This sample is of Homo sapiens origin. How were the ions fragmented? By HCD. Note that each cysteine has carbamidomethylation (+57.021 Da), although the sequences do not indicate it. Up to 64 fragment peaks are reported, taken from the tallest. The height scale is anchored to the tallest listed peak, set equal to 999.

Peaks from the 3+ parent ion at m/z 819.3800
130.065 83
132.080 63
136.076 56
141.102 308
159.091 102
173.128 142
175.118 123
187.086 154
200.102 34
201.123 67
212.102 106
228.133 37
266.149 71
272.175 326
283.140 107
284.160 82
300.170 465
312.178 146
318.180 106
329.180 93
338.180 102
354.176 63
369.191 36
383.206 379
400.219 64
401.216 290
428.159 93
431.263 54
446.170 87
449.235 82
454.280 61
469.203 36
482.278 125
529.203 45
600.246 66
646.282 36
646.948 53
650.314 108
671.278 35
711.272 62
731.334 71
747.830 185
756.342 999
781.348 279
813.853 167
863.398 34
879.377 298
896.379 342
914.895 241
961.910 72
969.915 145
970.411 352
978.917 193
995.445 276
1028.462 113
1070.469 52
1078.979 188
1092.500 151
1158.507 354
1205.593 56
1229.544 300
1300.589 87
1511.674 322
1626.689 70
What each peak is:
mz,ion
136.076,Imm-Y
159.091,Imm-W
173.128,int. TV-CO
175.118,y1
200.102,int. QA
201.123,int. TV
212.102,int. PN
228.133,int. VQ
272.175,a2
283.140,int. PNA
300.170,b2
312.178,y2
329.180,int. TVQ
354.176,int. PNAA
383.206,b3-H2O
400.219,int. TVQA
401.216,b3
446.170,int. QAMD
449.235,y3
482.278,b4-H2O
650.314,y5
747.830,y13-NH3^2+
756.342,y13^2+
781.348,y6
813.853,y14^2+
879.377,y15^2+
896.379,y7
914.895,y16^2+
969.915,y17-H2O^2+
970.411,y17-NH3^2+
978.917,y17^2+
995.445,y8
1028.462,y18^2+
1070.469,y19-NH3^2+
1078.979,y19^2+
1158.507,y9
1229.544,y10
1300.589,y11
1511.674,y13
1626.689,y14
Top candidate: LWTVQAMDPNAAYVN[+0.9840]MSNHHR
Certainty: very strong
Modifications: deamidation on N15 | Mass error: +0.8 ppm | Bonds covered: 17 of 20 | Protein match: Corticosteroid-binding globulin (SERPINA6, P08185) | Protein's organism: Homo sapiens | Precursor neutral mass: 2455.118 Da